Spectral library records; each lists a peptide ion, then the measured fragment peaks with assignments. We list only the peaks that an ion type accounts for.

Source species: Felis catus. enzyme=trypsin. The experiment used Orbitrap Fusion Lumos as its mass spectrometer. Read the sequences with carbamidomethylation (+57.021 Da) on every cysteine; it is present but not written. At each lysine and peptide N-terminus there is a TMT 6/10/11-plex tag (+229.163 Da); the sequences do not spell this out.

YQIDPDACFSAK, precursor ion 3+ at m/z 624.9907
120.081=269 <immonium F>
133.043=120 <immonium C(cam)>
136.075=27 <immonium Y>
185.092=33 <internal DP-CO>
213.087=231 <internal DP>
229.118=27 <internal ID>
230.170=171 <whole tag>
232.074=26 <internal AC>
280.111=68 <internal CF-CO>
284.123=109 <internal PDA>
308.105=26 <internal CF>
328.114=39 <internal DPD>
365.240=25 <a1>
376.275=358 <y1>
393.232=92 <b1>
395.138=24 <internal CFS>
412.220=22 <y5-H2O^2+>
447.312=354 <y2>
493.297=24 <a2>
516.335=33 <y3-H2O>
521.292=255 <b2>
534.344=714 <y3>
606.380=61 <a3>
634.374=151 <b3>
663.401=29 <y4-H2O>
681.412=321 <y4>
749.401=1000 <b4>
841.441=95 <y5>
912.476=47 <y6>
961.481=370 <b6>
1004.523=37 <a7>
1032.516=203 <b7>
1124.550=21 <y8>
1164.552=52 <a8>
1192.546=74 <b8>
Chance of being right: 99%

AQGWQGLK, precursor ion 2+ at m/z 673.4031
101.071=68 <immonium Q>
230.170=1000 <whole tag>
301.208=220 <b1>
376.276=521 <y1>
429.266=236 <b2>
486.289=174 <b3>
546.382=364 <y3>
664.892=130 <p-NH3^2+>
800.424=253 <b5>
857.446=152 <b6>
917.540=213 <y6>
970.531=150 <b7>
1045.604=205 <y7>
Chance of being right: 99%

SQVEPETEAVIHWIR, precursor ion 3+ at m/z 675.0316
102.055=102 <immonium E>
110.071=143 <immonium H>
159.091=38 <immonium W>
175.118=138 <y1>
199.107=87 <internal EP-CO>
201.087=34 <internal EA>
227.102=144 <internal EP>
230.170=193 <whole tag>
231.097=52 <internal ET>
288.202=43 <y2>
302.134=46 <internal TEA>
306.174=81 <y4^2+>
310.139=131 <internal PET-H2O>
317.201=31 <b1>
324.145=37 <internal HW>
328.150=85 <internal PET>
357.176=41 <internal QVE>
362.717=53 <y5^2+>
412.249=32 <y6^2+>
445.260=326 <b2>
474.282=138 <y3>
516.334=94 <a3>
544.329=362 <b3>
562.813=35 <y9^2+>
594.312=33 <y4-NH3>
611.341=303 <y4>
645.375=109 <a4>
673.371=1000 <b4>
724.424=311 <y5>
823.493=206 <y6>
894.530=279 <y7>
899.466=194 <b6>
982.507=33 <b7-H2O>
1000.513=68 <b7>
1023.569=137 <y8>
1124.617=211 <y9>
1129.552=84 <b8>
1200.594=80 <b9>
1253.660=54 <y10>
1299.657=53 <b10>
1350.713=136 <y11>
Chance of being right: 99%

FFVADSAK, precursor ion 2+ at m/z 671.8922
120.081=28 <immonium F>
230.170=1000 <whole tag>
349.244=237 <a1>
358.265=121 <y1-H2O>
376.276=345 <y1>
377.239=555 <b1>
447.313=134 <y2>
496.311=193 <a2>
516.335=58 <y3-H2O>
524.306=675 <b2>
534.344=848 <y3>
595.381=99 <a3>
623.375=385 <b3>
632.347=36 <y4-NH3>
649.371=279 <y4>
662.885=116 <p-H2O^2+>
666.414=34 <a4>
694.413=175 <b4>
702.397=34 <y5-H2O>
720.408=612 <y5>
809.438=712 <b5>
819.476=347 <y6>
868.481=33 <a6>
878.462=34 <b6-H2O>
896.469=154 <b6>
939.519=41 <a7>
966.543=625 <y7>
967.513=100 <b7>
Chance of being right: 99%